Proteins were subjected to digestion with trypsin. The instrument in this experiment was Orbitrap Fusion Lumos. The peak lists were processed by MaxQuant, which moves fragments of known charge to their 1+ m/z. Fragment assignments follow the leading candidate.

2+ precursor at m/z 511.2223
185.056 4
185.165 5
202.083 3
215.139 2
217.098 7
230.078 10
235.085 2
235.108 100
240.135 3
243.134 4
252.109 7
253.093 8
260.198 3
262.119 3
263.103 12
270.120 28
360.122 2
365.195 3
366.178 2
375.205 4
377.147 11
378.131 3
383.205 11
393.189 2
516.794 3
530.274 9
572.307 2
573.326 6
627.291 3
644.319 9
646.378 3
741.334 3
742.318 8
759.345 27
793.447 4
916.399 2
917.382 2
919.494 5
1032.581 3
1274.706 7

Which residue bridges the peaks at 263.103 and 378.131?
Gap 115.028: aspartate (D), residue mass 115.027.

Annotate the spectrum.
y2 +NH 270.120, y3 +I 383.205, y4 +F 530.274, y5 +N 644.319, y6 +D 759.345, b2 +DF 263.103, b3 +D 378.131, y2-H2O 252.109, y2-NH3 253.093, y3-H2O 365.195, y3-NH3 366.178, y5-NH3 627.291, y6-H2O 741.334, y6-NH3 742.318, b3-H2O 360.122, a2 235.108, int. DN-CO 202.083, int. DN 230.078, int. NF 262.119, int. NFI 375.205, int. FDN 377.147

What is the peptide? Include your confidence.
- DFDNFINH	99%

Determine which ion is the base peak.
The ion a2 accounts for m/z 235.108: the first 2 residues (DF), charge 1+, minus CO.

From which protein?
Nucleoporin NIC96 (NIC96, P34077), residues 135 to 142.

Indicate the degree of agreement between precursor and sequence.
The deviation from the calculated m/z of 511.2223 is -0.1 ppm.

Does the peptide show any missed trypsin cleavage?
Count: 0.